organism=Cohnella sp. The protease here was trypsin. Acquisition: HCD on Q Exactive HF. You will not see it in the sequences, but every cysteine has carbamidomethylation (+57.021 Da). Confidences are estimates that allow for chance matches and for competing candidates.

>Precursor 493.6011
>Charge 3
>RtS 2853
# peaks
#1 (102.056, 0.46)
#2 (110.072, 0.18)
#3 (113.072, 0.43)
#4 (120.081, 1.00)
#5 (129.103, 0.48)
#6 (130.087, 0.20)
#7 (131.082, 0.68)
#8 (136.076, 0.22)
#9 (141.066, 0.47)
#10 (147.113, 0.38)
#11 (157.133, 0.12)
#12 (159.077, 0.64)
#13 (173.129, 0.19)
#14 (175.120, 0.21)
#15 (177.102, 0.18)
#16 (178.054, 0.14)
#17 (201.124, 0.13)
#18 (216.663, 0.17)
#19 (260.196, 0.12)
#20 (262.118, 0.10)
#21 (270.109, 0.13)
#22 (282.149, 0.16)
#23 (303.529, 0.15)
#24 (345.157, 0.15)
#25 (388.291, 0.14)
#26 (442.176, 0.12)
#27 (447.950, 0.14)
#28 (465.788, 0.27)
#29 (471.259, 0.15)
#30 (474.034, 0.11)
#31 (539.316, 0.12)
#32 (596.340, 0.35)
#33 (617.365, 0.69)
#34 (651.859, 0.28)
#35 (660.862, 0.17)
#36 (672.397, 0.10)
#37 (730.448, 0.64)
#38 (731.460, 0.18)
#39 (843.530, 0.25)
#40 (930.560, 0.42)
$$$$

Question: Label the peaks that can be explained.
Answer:
147.113	y1
260.196	y2
388.291	y3
617.365	y5
730.448	y6
843.530	y7
930.560	y8
465.788	y8²⁺
539.316	y9²⁺
596.340	y11²⁺
660.862	y12²⁺
159.077	b2
129.103	y1-H2O
130.087	y1-NH3
651.859	y12-H2O²⁺
141.066	b2-H2O
270.109	b3-H2O
131.082	a2
173.129	internal-SL-CO
201.124	internal-SL
262.118	internal-GGF
471.259	internal-INDK
102.056	immonium E
120.081	immonium F

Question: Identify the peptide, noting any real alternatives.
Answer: GTEGGFSLINDKLK 99%

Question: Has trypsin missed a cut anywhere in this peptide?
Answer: Missed after K12; count 1.

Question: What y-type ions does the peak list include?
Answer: y1, y2, y3, y5, y6, y7, y8, y9, y11 and y12.

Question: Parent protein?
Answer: Gfo/Idh/MocA family oxidoreductase (KB449_13415, A0ABT6TJ47, Cohnella hashimotonis), residues 262 to 275.